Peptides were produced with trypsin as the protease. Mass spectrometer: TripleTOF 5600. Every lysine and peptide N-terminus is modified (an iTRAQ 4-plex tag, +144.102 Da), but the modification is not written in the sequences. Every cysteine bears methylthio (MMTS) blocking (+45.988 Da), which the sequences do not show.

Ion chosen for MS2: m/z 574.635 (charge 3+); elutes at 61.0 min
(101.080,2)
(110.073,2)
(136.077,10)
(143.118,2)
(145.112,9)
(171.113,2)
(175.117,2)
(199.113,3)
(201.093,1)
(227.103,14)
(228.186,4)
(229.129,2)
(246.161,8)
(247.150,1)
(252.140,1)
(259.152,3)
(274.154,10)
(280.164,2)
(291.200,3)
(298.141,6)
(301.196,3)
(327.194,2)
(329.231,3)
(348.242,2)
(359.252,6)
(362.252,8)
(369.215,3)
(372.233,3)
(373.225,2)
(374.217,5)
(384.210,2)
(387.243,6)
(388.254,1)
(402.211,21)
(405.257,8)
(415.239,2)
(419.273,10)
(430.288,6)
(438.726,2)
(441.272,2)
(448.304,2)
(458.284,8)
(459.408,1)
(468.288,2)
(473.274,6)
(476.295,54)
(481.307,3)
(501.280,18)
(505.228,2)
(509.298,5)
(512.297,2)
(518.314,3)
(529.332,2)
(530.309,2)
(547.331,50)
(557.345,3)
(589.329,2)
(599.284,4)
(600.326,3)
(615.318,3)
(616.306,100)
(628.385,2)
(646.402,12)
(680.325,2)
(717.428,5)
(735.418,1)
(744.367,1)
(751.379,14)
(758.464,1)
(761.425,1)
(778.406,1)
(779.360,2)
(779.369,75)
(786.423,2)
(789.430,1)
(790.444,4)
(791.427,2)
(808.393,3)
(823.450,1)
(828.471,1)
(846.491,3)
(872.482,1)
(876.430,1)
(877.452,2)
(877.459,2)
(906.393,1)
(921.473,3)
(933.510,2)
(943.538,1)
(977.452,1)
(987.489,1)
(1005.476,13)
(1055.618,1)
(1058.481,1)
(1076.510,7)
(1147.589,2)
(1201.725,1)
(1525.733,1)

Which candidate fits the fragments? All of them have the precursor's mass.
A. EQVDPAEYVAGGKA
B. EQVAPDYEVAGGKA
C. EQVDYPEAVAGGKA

The answer is C.

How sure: confident, 99%
Fragment annotation: immonium Y = 136.077 | int(AV-28) = 143.118 | int(AV) = 171.113 | int(PE) = 227.103 | a1 = 246.161 | b1 = 274.154 | int(PEA) = 298.141 | y2 = 362.252 | a2 = 374.217 | b2 = 402.211 | y3 = 419.273 | y4-18 = 458.284 | y4 = 476.295 | b3 = 501.280 | y5-17 = 530.309 | y5 = 547.331 | b4-17 = 599.284 | b4 = 616.306 | y6 = 646.402 | y7 = 717.428 | a5 = 751.379 | b5 = 779.369 | y8-18 = 828.471 | y8 = 846.491 | b6 = 876.430 | y9 = 943.538 | b7 = 1005.476 | b8-18 = 1058.481 | b8 = 1076.510